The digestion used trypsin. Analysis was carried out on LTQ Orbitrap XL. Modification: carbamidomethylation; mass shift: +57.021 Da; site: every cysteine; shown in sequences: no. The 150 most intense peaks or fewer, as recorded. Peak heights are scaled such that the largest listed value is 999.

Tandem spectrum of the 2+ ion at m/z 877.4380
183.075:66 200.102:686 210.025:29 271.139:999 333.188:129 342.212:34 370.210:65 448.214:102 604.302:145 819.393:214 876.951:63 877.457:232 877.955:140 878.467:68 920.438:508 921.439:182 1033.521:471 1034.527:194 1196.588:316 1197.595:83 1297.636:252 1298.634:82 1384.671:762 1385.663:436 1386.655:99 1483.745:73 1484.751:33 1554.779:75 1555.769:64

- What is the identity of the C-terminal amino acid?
  R, that is, arginine.

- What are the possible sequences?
  AQAVSTYLTSQGVDGTR
Reliability: 0.85
Competing matches: AQAVSTYLTSQGVDASR [0.05]

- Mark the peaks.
  y3	333.188
y4	448.214
y6	604.302
y8	819.393
y9	920.438
y10	1033.521
y11	1196.588
y12	1297.636
y13	1384.671
y14	1483.745
y15	1554.779
b2	200.102
b3	271.139
b4	370.210
b2-NH3	183.075
a4	342.212
y9+i	921.439
y10+i	1034.527
y11+i	1197.595
y12+i	1298.634
y13+i	1385.663
y13+2i	1386.655
y14+i	1484.751
y15+i	1555.769